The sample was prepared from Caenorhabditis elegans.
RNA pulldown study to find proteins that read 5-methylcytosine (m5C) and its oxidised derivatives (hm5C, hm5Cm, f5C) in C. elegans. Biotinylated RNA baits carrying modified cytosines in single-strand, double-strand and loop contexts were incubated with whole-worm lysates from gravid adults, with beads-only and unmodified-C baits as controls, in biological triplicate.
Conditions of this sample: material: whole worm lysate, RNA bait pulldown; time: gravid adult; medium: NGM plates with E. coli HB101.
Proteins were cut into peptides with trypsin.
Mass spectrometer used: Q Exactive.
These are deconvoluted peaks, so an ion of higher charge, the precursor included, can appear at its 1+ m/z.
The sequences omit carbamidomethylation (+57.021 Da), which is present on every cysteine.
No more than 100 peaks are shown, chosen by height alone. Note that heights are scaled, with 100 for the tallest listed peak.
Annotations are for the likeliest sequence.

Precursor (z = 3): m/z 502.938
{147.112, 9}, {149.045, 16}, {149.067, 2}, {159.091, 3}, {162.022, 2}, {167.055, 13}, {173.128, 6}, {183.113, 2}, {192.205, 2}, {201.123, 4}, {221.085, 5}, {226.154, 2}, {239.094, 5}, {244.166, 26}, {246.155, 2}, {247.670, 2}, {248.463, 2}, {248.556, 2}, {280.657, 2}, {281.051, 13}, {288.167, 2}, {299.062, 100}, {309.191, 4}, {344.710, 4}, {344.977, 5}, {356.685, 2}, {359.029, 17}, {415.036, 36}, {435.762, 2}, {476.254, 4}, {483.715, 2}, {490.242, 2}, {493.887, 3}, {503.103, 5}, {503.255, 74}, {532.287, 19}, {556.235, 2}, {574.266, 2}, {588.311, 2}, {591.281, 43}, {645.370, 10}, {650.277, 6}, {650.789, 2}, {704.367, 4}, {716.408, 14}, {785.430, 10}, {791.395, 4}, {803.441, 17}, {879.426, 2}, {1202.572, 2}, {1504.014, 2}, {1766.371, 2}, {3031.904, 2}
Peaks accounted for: 147.112 y1, 244.166 y2, 476.254 y4, 591.281 y5, 704.367 y6, 791.395 y7, 532.287 b4, 645.370 b5, 716.408 b6, 803.441 b7, 226.154 y2-H2O, 785.430 b7-H2O
First choice: FREVLASIN[Deamidated]TMPK - 0.99
Formula: C67H111N17O20S | Calculated monoisotopic mass: 1505.7912 Da | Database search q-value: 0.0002 | Protein match: DUF4806 domain-containing protein (C28C12.12, Q95QT5) | Observed mass: 1505.792 Da | Order not fixed by the main ion series: F1-V4, T10-M11